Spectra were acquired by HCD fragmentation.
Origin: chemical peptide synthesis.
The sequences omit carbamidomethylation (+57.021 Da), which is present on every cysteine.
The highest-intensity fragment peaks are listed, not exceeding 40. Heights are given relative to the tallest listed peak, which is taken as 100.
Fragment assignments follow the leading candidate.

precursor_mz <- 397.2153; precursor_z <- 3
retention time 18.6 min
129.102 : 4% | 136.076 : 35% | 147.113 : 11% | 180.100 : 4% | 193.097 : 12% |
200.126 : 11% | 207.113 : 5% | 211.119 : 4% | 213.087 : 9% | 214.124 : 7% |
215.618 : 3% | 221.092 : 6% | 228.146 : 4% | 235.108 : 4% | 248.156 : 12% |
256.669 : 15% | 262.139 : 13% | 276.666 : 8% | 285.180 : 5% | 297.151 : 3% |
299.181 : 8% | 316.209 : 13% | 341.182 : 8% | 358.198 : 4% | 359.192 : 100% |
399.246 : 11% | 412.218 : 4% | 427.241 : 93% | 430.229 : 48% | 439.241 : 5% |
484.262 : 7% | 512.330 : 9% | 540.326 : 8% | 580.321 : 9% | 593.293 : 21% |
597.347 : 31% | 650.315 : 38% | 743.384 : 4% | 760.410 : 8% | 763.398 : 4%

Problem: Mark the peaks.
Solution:
147.113 → y1+
262.139 → y2+
359.192 → y3+
180.100 → y3++
430.229 → y4+
215.618 → y4++
593.293 → y5+
297.151 → y5++
650.315 → y6+
763.398 → y7+
228.146 → b2+
299.181 → b3+
427.241 → b4+
214.124 → b4++
540.326 → b5+
597.347 → b6+
760.410 → b7+
129.102 → y1-H2O+
341.182 → y3-H2O+
412.218 → y4-H2O+
211.119 → b2-NH3+
580.321 → b6-NH3+
743.384 → b7-NH3+
399.246 → a4+
512.330 → a5+
193.097 → int GY-CO
207.113 → int YA-CO
213.087 → int PD
221.092 → int GY
235.108 → int YA
136.076 → Y immonium

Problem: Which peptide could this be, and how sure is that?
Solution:
1) ARAQLGYAPDK, 99%

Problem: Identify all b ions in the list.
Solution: b2, b3, b4, b5, b6 and b7.

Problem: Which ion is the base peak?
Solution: The identity of the m/z 359.192 peak is y3+: the last 3 residues (PDK), charge 1+.

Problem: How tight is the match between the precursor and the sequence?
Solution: Error in ppm: -0.9 (calculated m/z 397.2157).